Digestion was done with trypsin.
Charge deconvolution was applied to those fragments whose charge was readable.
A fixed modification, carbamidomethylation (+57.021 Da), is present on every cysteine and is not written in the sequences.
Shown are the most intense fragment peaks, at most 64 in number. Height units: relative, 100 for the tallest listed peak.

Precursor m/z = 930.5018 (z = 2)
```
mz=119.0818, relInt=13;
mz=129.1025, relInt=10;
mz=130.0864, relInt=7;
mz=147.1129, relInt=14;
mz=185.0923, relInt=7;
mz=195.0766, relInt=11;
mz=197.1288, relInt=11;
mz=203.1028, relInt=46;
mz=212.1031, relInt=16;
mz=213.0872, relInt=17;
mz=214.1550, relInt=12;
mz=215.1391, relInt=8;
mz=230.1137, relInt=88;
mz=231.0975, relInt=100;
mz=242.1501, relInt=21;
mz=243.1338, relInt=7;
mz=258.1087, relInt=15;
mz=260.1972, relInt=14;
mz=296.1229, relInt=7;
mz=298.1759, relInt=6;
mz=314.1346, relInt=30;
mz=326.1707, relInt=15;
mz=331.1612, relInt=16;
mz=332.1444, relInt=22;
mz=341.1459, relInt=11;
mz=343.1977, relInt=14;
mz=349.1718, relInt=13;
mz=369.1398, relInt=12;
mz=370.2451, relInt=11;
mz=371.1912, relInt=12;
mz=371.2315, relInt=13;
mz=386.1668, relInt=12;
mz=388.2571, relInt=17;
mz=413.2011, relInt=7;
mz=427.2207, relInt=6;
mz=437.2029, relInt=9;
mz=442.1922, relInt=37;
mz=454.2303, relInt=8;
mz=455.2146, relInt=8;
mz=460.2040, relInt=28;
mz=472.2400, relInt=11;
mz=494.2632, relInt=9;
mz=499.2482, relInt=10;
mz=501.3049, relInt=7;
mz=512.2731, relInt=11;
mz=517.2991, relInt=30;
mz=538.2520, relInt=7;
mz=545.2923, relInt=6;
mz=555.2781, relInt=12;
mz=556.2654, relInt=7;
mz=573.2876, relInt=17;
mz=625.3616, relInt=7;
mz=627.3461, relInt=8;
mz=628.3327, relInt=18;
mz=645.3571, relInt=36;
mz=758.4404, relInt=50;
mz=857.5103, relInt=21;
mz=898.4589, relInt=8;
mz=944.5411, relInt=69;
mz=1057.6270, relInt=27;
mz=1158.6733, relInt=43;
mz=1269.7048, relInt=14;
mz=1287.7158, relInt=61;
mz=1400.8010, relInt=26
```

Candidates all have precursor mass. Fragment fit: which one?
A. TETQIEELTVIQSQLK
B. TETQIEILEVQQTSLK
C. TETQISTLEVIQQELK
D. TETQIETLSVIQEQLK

D, TETQIETLSVIQEQLK. Looking at matched b and y ions, we get 10 for A, 9 for B, 12 for C and 16 for D.

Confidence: secure
Interpreted peaks:
y1-H2O+ 129.1025
y1-NH3+ 130.0864
y1+ 147.1129
int(TL-H2O) 197.1288
a2+ 203.1028
int(TQ-H2O) 212.1031
b2-H2O+ 213.0872
int(QI-CO) 214.1550
int(TL) 215.1391
int(TQ) 230.1137
b2+ 231.0975
int(QI) 242.1501
int(IE) 243.1338
int(QE) 258.1087
y2+ 260.1972
b3-H2O+ 314.1346
b3+ 332.1444
int(TQI) 343.1977
y3-H2O+ 370.2451
int(QIE) 371.1912
y3-NH3+ 371.2315
int(QEQ) 386.1668
y3+ 388.2571
b4-H2O+ 442.1922
b4+ 460.2040
int(ETQI) 472.2400
int(IQEQ) 499.2482
y4+ 517.2991
a5+ 545.2923
b5-H2O+ 555.2781
b5-NH3+ 556.2654
b5+ 573.2876
y5-H2O+ 627.3461
y5-NH3+ 628.3327
y5+ 645.3571
y6+ 758.4404
y7+ 857.5103
b8-H2O+ 898.4589
y8+ 944.5411
y9+ 1057.6270
y10+ 1158.6733
y11-H2O+ 1269.7048
y11+ 1287.7158
y12+ 1400.8010